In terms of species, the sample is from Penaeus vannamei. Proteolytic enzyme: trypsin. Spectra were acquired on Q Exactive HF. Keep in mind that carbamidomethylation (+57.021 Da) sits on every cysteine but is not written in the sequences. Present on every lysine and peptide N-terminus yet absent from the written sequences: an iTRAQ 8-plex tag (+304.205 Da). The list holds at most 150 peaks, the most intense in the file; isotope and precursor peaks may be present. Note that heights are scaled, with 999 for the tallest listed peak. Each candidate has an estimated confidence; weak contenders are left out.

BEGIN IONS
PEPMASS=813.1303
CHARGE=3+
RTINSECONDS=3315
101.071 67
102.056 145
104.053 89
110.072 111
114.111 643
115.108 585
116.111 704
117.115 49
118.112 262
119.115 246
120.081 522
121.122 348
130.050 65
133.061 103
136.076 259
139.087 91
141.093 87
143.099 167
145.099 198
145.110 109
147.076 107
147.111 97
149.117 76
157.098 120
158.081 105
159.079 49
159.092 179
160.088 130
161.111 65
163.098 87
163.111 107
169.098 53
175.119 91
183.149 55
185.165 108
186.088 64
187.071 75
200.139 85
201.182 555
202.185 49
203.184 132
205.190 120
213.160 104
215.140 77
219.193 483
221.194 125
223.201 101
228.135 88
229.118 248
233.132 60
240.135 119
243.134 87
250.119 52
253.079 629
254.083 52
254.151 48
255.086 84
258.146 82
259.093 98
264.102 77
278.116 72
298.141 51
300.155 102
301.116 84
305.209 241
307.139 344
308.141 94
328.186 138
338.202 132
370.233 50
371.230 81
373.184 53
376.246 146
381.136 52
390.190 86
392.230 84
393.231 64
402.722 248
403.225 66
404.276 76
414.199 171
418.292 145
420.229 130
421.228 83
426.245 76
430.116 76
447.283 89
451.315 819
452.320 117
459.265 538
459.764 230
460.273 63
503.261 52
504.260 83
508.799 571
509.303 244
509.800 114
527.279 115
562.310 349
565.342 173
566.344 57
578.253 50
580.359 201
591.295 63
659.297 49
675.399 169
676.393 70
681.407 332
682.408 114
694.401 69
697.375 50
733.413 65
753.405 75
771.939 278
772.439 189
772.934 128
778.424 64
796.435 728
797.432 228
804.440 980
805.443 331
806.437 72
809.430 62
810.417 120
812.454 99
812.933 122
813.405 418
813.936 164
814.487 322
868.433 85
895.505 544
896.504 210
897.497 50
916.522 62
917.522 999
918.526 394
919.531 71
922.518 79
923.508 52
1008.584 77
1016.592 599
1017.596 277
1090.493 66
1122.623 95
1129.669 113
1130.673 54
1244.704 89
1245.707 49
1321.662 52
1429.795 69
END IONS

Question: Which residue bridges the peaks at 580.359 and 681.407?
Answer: The gap amounts to 101.048; the matching residue is threonine (T) at residue mass 101.048.

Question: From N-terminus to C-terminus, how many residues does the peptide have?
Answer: Peptide length = 17 residues.

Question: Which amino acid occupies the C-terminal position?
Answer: Lysine, i.e. K.

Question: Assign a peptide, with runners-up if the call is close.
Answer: AADIELVLDANLVDTEK [99%]

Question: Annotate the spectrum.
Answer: 917.522 b6 | 804.440 b5 | 451.315 y1 | 796.435 y4 | 116.111 tag reporter | 114.111 tag reporter | 1016.592 b7 | 115.108 tag reporter | 895.505 y5 | 918.526 b6 isotope | 562.310 b3 | 121.122 tag reporter | 681.407 y3 | 805.443 b5 isotope | 1017.596 b7 isotope | 118.112 tag reporter | 119.115 tag reporter | 797.432 y4 isotope | 896.504 y5 isotope | 580.359 y2 | 414.199 internal LDAN | 675.399 b4 | 376.246 b1 | 102.056 imm. E | 328.186 internal VLD | 452.320 y1 isotope | 682.408 y3 isotope | 1129.669 b8 | 300.155 internal ADI | 1122.623 y7 | 447.283 b2 | 1244.704 b9 | 301.116 internal DAN | 1008.584 y6 | 919.531 b6 2nd isotope | 1429.795 b11 | 778.424 y4-18 | 1130.673 b8 isotope | 1245.707 b9 isotope | 117.115 tag reporter

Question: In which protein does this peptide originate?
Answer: Beta-1,3-glucan binding protein (C7M84_011250, A0A423T1V1), residues 217 to 233; number of other genes with the same peptide: 1.